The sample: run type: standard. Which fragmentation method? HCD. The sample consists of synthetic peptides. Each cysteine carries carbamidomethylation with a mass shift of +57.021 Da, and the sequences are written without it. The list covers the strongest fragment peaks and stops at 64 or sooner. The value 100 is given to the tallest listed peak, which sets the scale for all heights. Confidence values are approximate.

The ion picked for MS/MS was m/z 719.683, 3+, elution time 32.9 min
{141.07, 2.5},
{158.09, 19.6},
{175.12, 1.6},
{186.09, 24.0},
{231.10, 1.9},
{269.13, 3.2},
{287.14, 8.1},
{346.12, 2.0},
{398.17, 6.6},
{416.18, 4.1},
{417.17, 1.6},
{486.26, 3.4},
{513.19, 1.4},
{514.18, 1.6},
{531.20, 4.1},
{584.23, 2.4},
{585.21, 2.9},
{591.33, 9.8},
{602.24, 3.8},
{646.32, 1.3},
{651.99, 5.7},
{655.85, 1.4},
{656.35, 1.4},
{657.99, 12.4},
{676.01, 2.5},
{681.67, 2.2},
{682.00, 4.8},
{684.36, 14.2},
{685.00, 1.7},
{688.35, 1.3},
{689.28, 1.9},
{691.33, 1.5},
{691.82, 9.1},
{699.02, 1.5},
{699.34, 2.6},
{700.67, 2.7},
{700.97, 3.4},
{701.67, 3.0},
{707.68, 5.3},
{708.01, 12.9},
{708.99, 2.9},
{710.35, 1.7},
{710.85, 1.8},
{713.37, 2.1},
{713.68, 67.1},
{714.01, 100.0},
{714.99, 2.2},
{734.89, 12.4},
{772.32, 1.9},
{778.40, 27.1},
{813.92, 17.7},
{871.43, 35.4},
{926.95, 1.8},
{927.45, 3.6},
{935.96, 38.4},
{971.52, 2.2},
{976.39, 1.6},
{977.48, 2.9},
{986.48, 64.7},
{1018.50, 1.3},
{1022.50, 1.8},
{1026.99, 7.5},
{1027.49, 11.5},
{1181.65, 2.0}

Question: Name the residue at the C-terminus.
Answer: R, that is, arginine.

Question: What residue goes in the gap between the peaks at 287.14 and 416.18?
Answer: The match is glutamate (E): gap 129.04, residue mass 129.04.

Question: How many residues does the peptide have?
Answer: The peptide has 20 residues.

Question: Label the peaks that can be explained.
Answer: a2 (158.09), y1 (175.12), b2 (186.09), int TE (231.10), b3-H2O (269.13), b3 (287.14), int TED (346.12), b4-H2O (398.17), b4 (416.18), y8++ (486.26), b5-H2O (513.19), b5-NH3 (514.18), b5 (531.20), b6-H2O (584.23), b6-NH3 (585.21), y10++ (591.33), b6 (602.24), y11++ (655.85), y18+++ (657.99), y19+++ (681.67), y19+++ iso1 (682.00), y12++ (684.36), b7 (689.28), p-H2O+++ (713.68), p-NH3+++ (714.01), y13++ (734.89), b8-H2O (772.32), y14++ (778.40), y15++ (813.92), y16++ (871.43), y17-H2O++ (926.95), y17-H2O++ iso1 (927.45), y17++ (935.96), y8 (971.52), b10 (976.39), y18-H2O++ (977.48), y18++ (986.48), y10 (1181.65)

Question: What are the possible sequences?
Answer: NATEDASTGEPLPKLDEVDR 99%